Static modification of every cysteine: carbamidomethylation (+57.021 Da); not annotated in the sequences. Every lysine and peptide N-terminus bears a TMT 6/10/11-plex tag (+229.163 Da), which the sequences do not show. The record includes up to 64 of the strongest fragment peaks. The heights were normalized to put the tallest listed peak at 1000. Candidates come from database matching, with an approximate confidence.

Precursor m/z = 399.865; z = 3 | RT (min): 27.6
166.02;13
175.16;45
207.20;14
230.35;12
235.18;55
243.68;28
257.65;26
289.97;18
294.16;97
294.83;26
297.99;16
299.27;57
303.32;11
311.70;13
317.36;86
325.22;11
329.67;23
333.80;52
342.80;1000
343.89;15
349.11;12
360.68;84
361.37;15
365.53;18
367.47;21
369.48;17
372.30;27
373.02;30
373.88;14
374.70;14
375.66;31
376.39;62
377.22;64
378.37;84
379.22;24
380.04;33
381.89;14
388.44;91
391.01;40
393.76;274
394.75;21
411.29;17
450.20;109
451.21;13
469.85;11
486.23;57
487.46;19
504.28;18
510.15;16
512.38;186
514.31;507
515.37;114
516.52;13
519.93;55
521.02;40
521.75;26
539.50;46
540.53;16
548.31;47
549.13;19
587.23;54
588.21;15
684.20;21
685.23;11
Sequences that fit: {"FHPHCDR": 0.99}
Modifications: only the fixed ones; Monoisotopic mass: 1196.5712 Da; Bonds covered: 5 of 6; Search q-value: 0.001; Protein's organism: Paratrimastix pyriformis
Peak annotations: 175.16 y1 | 257.65 b2++ | 294.16 y4++ | 342.80 y5++ | 377.22 b1 | 450.20 y3 | 451.21 y3 M+1 | 486.23 a2 | 512.38 b6++ | 514.31 b2 | 515.37 b2 M+1 | 587.23 y4 | 588.21 y4 M+1 | 684.20 y5 | 685.23 y5 M+1

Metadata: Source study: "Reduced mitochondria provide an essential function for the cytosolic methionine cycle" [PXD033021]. This one is from Paratrimastix pyriformis. The sample: material: cells; tmt channels: differential centrifugation subcellular fractions (LOPIT). The sample was digested using trypsin. Run on Orbitrap Fusion, fragmented with CID. The fragment scans are low resolution (about ±0.5 m/z).